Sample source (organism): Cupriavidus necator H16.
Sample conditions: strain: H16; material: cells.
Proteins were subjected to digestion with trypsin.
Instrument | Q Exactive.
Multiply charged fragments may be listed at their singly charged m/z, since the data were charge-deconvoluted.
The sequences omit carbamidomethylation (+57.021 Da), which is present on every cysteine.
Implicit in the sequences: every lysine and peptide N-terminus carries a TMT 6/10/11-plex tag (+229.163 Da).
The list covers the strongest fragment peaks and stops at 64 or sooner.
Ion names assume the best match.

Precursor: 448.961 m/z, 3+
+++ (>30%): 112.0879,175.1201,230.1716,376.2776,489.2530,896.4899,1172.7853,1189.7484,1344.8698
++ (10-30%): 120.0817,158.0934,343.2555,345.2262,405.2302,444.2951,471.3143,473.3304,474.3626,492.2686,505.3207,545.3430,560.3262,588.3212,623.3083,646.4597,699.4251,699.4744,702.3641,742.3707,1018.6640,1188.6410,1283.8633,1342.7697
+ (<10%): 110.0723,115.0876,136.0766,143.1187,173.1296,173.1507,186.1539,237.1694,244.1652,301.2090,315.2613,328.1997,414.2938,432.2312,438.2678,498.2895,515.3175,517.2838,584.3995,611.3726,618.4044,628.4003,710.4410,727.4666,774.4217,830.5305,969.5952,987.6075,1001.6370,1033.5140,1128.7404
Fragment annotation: 376.2776 (y1 +K), 505.3207 (y2 +E), 618.4044 (y3 +L), 515.3175 (b2 +RE), 628.4003 (b3 +L), 727.4666 (b4 +V), 969.5952 (b6 +LE), 498.2895 (b2-17), 611.3726 (b3-17), 710.4410 (b4-17), 699.4744 (a4), 1344.8698 (prec), 112.0879 (Imm-R-17), 230.1716 (intact tag)
Proposed peptides:
* RELVLEK, high, 90%
PTMs: only the fixed ones | Calculated monoisotopic mass: 1343.8542 Da | Share of listed intensity explained: 32% | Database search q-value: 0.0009 | Source protein: D-beta-hydroxybutyrate dehydrogenase (hbdH1, Q9X6U2) | Protein positions: 211-217 | Organism: Cupriavidus necator | Precursor neutral mass: 1343.861 Da